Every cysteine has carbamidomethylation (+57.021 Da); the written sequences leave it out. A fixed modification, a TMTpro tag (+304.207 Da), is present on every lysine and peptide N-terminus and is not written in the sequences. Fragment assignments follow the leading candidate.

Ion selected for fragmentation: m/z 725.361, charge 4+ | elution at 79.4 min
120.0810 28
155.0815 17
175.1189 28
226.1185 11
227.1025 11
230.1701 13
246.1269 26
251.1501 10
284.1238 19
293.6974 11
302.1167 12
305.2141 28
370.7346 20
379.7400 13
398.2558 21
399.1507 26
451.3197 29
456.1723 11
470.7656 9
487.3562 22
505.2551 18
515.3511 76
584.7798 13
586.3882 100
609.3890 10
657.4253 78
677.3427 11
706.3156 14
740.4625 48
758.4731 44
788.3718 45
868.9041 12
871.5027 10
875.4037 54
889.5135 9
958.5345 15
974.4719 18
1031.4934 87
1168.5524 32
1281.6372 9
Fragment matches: 155.0815 (GP internal), 175.1189 (y1), 227.1025 (PE internal), 251.1501 (LH internal), 284.1238 (GPE internal), 305.2141 (intact tag), 399.1507 (PEGD internal), 487.3562 (a2), 505.2551 (y4), 515.3511 (b2), 584.7798 (y11^2), 586.3882 (b3), 657.4253 (b4), 740.4625 (b5-18), 758.4731 (b5), 788.3718 (y7), 868.9041 (y17^2), 871.5027 (b6-18), 875.4037 (y8), 889.5135 (b6), 974.4719 (y9), 1031.4934 (y10), 1168.5524 (y11), 1281.6372 (y12)
Peptide call: PIAATMCIGPEGDLHGVSPGECAVR
Match confidence: 0.99
Close rivals: none
Modified residues: only the fixed ones
Elemental formula: C116[13C]7H201N33[15N]2O39S3
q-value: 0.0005
Neutral mass: 2897.415 Da

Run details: Sample organism: Rattus norvegicus. The sample: strain: Wistar (RjHan:WI), male; material: liver; fraction: 2. The digest was prepared with trypsin. Fragmentation: HCD; instrument: Q Exactive HF.